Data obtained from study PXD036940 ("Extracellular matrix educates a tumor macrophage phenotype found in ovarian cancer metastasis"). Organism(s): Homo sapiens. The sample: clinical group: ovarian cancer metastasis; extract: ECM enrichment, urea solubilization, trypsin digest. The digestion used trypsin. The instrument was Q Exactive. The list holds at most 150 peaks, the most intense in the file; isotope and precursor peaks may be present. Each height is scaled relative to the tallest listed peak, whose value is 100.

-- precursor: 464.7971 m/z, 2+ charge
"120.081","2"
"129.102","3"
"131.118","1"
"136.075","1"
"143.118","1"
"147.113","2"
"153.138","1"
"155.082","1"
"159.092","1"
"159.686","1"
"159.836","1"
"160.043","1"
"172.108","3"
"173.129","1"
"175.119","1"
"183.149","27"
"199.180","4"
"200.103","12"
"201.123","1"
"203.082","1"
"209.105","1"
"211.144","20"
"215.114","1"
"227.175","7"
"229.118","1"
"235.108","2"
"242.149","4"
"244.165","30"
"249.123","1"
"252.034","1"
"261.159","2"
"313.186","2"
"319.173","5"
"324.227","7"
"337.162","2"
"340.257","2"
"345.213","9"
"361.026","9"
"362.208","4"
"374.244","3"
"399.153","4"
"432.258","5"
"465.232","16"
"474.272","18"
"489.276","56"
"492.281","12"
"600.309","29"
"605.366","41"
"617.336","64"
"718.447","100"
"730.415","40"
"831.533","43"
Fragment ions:
ion	m/z
y6	718.447
y7	831.533
y5	605.366
y2	244.165
a2	183.149
b2	211.144
y4-H2O	474.272
y4	492.281
y3	345.213
b3	324.227
internal-LI	227.175
internal-LI-CO	199.180
internal-IFT	362.208
internal-IIF	374.244
y1-H2O	129.102
y1	147.113
immonium F	120.081
internal-IF	261.159
internal-LII	340.257
internal-FT	249.123
ID: PLIIFTPK [99%]
PTMs: none
Monoisotopic mass: 927.5793 Da
Intensity explained: 56%
Backbone bonds with an ion: 7 of 7
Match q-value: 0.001
Neutral mass: 927.580 Da